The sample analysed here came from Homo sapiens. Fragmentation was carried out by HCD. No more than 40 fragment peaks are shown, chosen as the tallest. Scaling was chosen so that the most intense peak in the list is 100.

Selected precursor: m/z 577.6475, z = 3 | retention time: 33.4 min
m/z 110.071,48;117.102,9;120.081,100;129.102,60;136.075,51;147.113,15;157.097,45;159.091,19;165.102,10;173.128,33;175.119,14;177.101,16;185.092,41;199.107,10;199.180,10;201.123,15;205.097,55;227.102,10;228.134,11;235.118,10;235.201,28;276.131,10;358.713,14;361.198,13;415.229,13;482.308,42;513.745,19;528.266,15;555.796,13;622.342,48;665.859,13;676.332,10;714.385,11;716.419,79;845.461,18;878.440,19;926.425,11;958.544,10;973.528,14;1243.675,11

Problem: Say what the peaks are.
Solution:
mz,ion
110.071,immonium H
120.081,immonium F
129.102,internal-GV-CO
157.097,internal-GV
177.101,a2
185.092,internal-PS
199.107,internal-EP-CO
205.097,b2
227.102,internal-EP
235.118,internal-PH
358.713,y6(2+)
482.308,y4
528.266,internal-PSTLE
622.342,y11(2+)
665.859,y12(2+)
714.385,y13(2+)
716.419,y6
845.461,y7
958.544,y8
1243.675,y11

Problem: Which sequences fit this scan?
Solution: FGVPSPSTLEPHPRPL, 99%

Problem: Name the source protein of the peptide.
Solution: Putative tenascin-XA (TNXA, Q16473), residues 177 to 192; the same sequence is also encoded elsewhere (other genes: 1).

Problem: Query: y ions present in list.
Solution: y4, y6, y7, y8, y11, y12 and y13.

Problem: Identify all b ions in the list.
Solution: b2.

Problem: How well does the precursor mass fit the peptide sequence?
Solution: Against the calculated m/z of 577.6457, the error is +3.2 ppm.